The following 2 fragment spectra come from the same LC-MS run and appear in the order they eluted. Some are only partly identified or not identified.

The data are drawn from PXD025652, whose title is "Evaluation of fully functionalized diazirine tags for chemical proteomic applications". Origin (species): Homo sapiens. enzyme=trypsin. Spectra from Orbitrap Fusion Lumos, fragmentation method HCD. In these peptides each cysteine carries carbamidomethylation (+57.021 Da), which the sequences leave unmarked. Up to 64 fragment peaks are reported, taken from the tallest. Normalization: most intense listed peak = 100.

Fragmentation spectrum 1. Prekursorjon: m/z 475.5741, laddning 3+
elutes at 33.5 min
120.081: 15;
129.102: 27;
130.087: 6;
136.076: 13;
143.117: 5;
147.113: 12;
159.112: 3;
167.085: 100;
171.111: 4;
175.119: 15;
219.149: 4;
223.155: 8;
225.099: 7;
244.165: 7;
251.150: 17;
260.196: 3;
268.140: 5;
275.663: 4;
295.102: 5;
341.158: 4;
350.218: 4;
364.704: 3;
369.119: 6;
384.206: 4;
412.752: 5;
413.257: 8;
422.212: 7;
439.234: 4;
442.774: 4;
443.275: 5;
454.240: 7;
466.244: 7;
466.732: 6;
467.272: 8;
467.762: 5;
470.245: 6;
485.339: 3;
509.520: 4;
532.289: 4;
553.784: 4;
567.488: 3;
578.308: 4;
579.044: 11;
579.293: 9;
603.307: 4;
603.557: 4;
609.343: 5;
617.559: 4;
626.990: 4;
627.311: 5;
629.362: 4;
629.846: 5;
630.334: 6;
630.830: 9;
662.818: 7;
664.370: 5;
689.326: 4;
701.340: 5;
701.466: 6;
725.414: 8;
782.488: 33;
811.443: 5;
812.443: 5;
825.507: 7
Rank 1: VAM[Oxidation]HYQMSVTLK as its M+1 isotope
Assignment confidence: 55%
Competing matches: VAMHYQM[Oxidation]SVTLK as its M+1 isotope (15%); none of these (30%)
The site of the modification is ambiguous.
Fragment matches under the best match:
y1 147.11
y2 260.20
y9(2+) 553.78
y10(2+) 627.31
y11(2+) 662.82
b2 171.11
y1-18 129.10
y1-17 130.09
a2 143.12
imm Y 136.08

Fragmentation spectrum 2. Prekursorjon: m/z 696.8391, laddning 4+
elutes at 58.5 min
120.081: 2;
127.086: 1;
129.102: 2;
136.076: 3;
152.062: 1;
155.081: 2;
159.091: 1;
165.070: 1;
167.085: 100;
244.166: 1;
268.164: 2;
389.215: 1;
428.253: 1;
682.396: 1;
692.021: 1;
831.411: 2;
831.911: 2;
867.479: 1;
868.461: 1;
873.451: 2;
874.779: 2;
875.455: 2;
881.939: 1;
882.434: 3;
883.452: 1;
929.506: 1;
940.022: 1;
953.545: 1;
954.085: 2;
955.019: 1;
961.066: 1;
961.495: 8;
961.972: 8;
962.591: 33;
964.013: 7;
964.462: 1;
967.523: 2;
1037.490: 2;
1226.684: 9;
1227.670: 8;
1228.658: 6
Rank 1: GPLINSEFYTGWLDHWGQ[Deamidated]PHSTIK
Assignment confidence: 60%
Competing matches: GPLIN[Deamidated]SEFYTGWLDHWGQPHSTIK (15%); none of these (25%)
The site of the modification is ambiguous.
Fragment matches under the best match:
y6 682.40
y8 868.46
y14(2+) 831.91
y15(2+) 882.43
y17(2+) 1037.49
b2 155.08
b3 268.16
y1-18 129.10
a2 127.09
imm F 120.08
imm Y 136.08
imm W 159.09